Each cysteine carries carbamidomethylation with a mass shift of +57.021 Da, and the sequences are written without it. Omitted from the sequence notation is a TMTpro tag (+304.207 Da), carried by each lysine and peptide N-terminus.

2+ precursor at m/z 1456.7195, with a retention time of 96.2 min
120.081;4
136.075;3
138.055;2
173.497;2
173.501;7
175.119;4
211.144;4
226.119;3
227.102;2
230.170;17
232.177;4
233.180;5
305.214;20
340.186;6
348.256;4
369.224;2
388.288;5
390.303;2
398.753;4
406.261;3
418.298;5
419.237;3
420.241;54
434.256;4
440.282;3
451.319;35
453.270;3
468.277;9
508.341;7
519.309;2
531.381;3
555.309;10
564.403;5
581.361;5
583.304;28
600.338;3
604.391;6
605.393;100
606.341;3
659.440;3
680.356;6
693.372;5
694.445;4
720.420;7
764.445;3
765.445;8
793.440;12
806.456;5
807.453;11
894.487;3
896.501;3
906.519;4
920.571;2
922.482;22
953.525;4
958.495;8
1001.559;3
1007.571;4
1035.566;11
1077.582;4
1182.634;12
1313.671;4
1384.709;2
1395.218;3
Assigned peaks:
- 120.081: immonium F
- 136.075: immonium Y
- 211.144: int PL
- 305.214: tag ion
- 340.186: int PLE
- 420.241: b1
- 451.319: y1
- 453.270: int PLEL
- 508.341: y2
- 555.309: a2
- 583.304: b2
- 600.338: int PLELF
- 605.393: y3
- 680.356: b3
- 720.420: y4
- 765.445: a4
- 793.440: b4
- 807.453: y5
- 894.487: a5
- 906.519: y6
- 922.482: b5
- 1007.571: a6
- 1035.566: b6
- 1077.582: y8
- 1182.634: b7
- 1313.671: b8
- 1384.709: b9
Proposed peptide: DYPLELFMAQCYGNVSDPGK
Chance of being right: 0.99
Runners-up: none
Mass error: -4.7 ppm
Intensity explained: 71%
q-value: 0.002
Source protein: 2-oxoisovalerate dehydrogenase subunit alpha, mitochondrial (Bckdha, P11960)
Position in protein: 164-183
Observed mass: 2911.424 Da

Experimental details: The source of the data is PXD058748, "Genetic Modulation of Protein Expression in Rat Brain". Source organism: Rattus norvegicus. Recorded for this sample: material: whole brain. Protease: trypsin. Fragmentation was carried out by HCD, with Orbitrap Fusion as the instrument.